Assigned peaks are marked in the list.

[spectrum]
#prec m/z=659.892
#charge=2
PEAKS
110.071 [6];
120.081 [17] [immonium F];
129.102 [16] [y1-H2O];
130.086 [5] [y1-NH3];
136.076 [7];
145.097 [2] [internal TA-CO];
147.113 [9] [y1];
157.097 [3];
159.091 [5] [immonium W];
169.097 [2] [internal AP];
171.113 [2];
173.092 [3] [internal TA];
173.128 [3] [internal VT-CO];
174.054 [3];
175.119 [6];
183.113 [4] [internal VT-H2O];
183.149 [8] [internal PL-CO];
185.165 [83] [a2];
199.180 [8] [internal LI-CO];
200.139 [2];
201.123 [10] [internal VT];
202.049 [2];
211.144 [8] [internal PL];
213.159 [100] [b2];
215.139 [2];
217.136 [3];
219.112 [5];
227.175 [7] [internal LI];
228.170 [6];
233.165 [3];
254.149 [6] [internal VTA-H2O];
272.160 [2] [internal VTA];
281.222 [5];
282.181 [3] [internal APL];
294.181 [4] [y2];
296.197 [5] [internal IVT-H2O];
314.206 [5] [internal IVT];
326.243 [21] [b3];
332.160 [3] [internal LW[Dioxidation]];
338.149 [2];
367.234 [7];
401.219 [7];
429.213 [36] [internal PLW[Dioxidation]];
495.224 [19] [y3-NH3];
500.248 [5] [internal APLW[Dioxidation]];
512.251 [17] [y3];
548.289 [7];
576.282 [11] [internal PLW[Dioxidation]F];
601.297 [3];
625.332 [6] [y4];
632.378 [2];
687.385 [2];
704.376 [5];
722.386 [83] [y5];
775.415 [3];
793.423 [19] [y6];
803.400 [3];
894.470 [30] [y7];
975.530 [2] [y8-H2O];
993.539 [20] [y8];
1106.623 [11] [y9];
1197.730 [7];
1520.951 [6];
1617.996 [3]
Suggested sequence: VLIVTAPLW[Dioxidation]FK
Reliability: 90%
Runners-up: -
Formula: C66H103N13O15 | Theoretical neutral mass: 1317.7697 Da | Backbone bonds with an ion: 9 of 10 | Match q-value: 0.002 | Measured neutral mass: 1317.769 Da | Order not shown by the fragments: V1-L2

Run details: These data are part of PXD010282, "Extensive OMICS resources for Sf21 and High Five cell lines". The study covers Spodoptera frugiperda and Trichoplusia ni. The sample: strain: Sf21; material: cells; extract: tryptic peptides, high pH reversed-phase prefractionated; method: MaxQuant Andromeda peak list, HCD FTMS. Digestion protease: trypsin. Where isotope peaks gave a fragment's charge, it was converted to its singly charged m/z.